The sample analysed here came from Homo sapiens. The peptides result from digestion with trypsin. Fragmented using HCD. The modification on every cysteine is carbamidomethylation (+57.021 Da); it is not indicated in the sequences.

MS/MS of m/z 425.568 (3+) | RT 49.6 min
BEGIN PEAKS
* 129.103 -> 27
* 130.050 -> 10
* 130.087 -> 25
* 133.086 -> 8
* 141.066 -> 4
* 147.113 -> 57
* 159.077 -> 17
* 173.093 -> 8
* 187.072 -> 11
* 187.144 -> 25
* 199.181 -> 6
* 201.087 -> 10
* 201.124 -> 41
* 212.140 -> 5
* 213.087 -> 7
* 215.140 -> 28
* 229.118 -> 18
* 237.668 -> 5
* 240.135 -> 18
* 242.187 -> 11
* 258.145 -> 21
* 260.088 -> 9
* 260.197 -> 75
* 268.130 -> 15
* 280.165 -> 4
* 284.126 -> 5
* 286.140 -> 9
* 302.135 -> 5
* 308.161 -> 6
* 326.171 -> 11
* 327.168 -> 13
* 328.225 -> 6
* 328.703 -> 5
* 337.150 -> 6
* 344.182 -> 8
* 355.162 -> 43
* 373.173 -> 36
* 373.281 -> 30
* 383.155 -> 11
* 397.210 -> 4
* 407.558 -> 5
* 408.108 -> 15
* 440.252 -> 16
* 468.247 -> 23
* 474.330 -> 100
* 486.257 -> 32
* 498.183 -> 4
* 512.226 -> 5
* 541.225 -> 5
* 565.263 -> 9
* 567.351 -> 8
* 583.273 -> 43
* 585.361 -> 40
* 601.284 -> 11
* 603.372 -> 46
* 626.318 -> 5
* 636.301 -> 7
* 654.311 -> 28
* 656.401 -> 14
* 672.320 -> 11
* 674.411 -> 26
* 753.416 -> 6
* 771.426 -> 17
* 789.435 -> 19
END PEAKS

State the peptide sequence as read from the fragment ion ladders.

For the precursor at m/z 425.568 in charge state 3+, the neutral mass is 1273.682 Da.

y ladder, starting at 19.018 for water plus a proton, read from the C-terminus:
y1 147.113: +128.095 = K
y2 260.197: +113.084 = L/I
y3 373.281: +113.084 = L/I
y4 474.330: +101.049 = T
y5 603.372: +129.042 = E
y6 674.411: +71.039 = A
y7 789.435: +115.024 = D
Whole peptide (MH+) minus the last y ion: 485.25 = a gap that this step does not resolve

b fragments, read from the N-terminus, starting with one proton (1.007):
b2 229.118: +228.111 = tentatively D + L/I, or E + V, or M + P, order unknown
b4 373.173: +144.055 = tentatively G + S, order unknown
b5 486.257: +113.084 = L/I
b6 601.284: +115.027 = D
b7 672.320: +71.036 = A

From these steps alone: <gap 228.111><gap 144.055>LDAETLLK. L stands for leucine or isoleucine, which have the same mass.

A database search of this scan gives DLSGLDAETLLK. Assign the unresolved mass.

228.111: DL, 228.111 by calculation
144.055: SG, 144.053 by calculation
Calculated mass 1273.677 Da; observed 1273.682 Da.

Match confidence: 0.99
Annotation:
m/z 147.11: y(1)
m/z 260.20: y(2)
m/z 373.28: y(3)
m/z 187.14: y(3)^2+
m/z 474.33: y(4)
m/z 237.67: y(4)^2+
m/z 603.37: y(5)
m/z 674.41: y(6)
m/z 789.44: y(7)
m/z 229.12: b(2)
m/z 373.17: b(4)
m/z 486.26: b(5)
m/z 601.28: b(6)
m/z 672.32: b(7)
m/z 129.10: y(1)-H2O
m/z 130.09: y(1)-NH3
m/z 242.19: y(2)-H2O
m/z 585.36: y(5)-H2O
m/z 656.40: y(6)-H2O
m/z 328.70: y(6)-H2O^2+
m/z 771.43: y(7)-H2O
m/z 355.16: b(4)-H2O
m/z 468.25: b(5)-H2O
m/z 583.27: b(6)-H2O
m/z 654.31: b(7)-H2O
m/z 201.12: a(2)
m/z 159.08: internal DA-CO
m/z 173.09: internal AE-CO
m/z 187.07: internal DA
m/z 201.09: internal AE
m/z 215.14: internal TL
m/z 240.14: internal LSG-H2O
m/z 258.15: internal LSG
m/z 284.13: internal AET-H2O
m/z 286.14: internal GLD
m/z 302.14: internal AET
m/z 326.17: internal ETL-H2O
m/z 328.23: internal TLL
m/z 344.18: internal ETL